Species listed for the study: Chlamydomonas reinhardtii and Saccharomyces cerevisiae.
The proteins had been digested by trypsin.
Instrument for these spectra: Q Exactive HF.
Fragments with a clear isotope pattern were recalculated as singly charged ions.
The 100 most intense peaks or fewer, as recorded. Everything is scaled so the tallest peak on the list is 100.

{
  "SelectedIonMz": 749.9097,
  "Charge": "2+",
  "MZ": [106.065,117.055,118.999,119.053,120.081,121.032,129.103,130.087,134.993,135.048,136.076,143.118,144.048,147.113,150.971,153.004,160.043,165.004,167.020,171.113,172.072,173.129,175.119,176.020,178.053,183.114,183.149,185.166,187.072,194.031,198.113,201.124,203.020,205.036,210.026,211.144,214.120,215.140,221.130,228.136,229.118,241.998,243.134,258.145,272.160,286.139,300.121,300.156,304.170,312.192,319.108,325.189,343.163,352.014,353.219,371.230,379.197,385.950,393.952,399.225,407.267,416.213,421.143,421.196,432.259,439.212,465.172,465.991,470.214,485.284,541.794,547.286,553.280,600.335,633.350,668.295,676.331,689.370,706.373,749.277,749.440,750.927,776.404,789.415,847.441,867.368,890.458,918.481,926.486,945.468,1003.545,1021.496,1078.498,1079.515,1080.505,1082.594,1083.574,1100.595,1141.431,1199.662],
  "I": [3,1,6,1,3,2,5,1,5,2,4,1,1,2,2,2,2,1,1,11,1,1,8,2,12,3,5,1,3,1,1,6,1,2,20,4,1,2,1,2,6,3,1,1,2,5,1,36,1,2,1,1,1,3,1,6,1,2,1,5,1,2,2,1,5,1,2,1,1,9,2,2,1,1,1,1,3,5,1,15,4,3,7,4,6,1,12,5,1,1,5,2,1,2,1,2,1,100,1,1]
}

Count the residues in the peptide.
A total of 13 residues.

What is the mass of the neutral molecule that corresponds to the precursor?
1497.805 Da, the result of (m/z minus 1.00728) times 2.

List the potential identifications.
LGEVPLTLEDKER 0.99

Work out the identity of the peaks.
a2 = 143.12, b2 = 171.11, y1 = 175.12, int. PL-CO = 183.15, int. GE = 187.07, int. EV-CO = 201.12, int. PL = 211.14, int. LT = 215.14, int. EV = 229.12, int. LE = 243.13, int. KE = 258.15, a3 = 272.16, int. GEV = 286.14, b3 = 300.16, int. PLT = 312.19, a4 = 371.23, b4 = 399.23, y3 = 432.26, y9-H2O 2+ = 541.79, y4 = 547.29, y10 2+ = 600.34, y5 = 676.33, y6 = 789.42, y7 = 890.46, y8 = 1003.55, y9-H2O = 1082.59, y9-NH3 = 1083.57, y9 = 1100.60, y10 = 1199.66

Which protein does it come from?
CTP synthase 2 (URA8, P38627, Saccharomyces cerevisiae), residues 270 to 282.